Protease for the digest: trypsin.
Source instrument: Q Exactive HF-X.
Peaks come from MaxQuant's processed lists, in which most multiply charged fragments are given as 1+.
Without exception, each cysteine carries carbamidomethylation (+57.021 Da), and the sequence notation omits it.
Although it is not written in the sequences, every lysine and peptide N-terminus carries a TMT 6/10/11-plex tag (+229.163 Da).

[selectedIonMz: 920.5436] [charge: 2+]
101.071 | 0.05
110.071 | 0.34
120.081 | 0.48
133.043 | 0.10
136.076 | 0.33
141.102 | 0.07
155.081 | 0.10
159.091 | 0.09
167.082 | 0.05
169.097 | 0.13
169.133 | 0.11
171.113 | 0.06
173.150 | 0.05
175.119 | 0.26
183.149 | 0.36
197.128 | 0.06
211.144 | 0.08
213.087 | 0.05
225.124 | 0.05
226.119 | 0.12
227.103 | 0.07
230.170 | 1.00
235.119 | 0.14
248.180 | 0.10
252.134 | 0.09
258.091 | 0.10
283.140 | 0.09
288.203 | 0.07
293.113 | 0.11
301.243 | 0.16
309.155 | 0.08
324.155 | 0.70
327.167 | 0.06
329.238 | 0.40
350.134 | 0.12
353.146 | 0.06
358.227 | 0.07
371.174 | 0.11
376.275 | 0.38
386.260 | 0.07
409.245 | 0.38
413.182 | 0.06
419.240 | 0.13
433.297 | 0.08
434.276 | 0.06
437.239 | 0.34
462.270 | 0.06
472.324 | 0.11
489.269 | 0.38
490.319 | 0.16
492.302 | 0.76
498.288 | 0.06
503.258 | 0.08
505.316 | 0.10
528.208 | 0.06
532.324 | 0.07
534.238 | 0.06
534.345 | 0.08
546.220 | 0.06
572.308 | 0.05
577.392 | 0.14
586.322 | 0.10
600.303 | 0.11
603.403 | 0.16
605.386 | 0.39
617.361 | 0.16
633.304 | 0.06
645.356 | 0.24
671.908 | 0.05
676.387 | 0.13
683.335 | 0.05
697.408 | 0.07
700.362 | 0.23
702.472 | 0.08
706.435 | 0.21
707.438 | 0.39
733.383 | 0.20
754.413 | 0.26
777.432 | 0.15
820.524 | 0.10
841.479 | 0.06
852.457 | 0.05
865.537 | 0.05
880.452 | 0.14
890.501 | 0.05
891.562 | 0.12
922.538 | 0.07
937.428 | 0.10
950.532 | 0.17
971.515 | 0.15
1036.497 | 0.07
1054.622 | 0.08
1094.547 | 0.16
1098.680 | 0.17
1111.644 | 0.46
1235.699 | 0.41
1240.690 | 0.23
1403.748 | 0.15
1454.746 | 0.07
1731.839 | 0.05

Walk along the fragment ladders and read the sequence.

In neutral form, the 2+ precursor at m/z 920.5436 has a mass of 1839.073 Da.

From a start of water plus a proton (19.018), the y ions read from the C-terminal end:
y1 376.275: +357.257 = K(+229.16)
y2 490.319: +114.044 = N
y3 603.403: +113.084 = L/I
y4 702.472: +99.069 = V
y5 865.537: +163.065 = Y
y? 1235.699: +370.162 = a stretch of undetermined residues
The gap from the last y ion to the whole peptide (MH+) is 604.38, which corresponds to a stretch of undetermined residues

Reading the b ions from the N-terminus, with a proton (1.007) as the start:
b1 329.238: +328.231 = V with the terminal +229.16
b2 492.302: +163.064 = Y
b3 605.386: +113.084 = L/I

From these steps alone: VYL<gap 370.162>YVLNK. Mass does not tell L from I, so L stands for either.

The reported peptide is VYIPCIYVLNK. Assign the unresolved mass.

Gap 370.162 -> PC[Carbamidomethyl]I (370.167)
The whole peptide comes to 1839.073 Da, against 1839.073 measured.

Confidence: 99%
Fragment annotation:
133.043,immonium C(cam)
136.076,immonium Y
230.170,intact tag
301.243,a1
329.238,b1
371.174,internal IPC
376.275,y1
490.319,y2
492.302,b2
534.238,internal YIPC
577.392,a3
603.403,y3
605.386,b3
633.304,internal PCIYV
702.472,y4
865.537,y5
1235.699,y8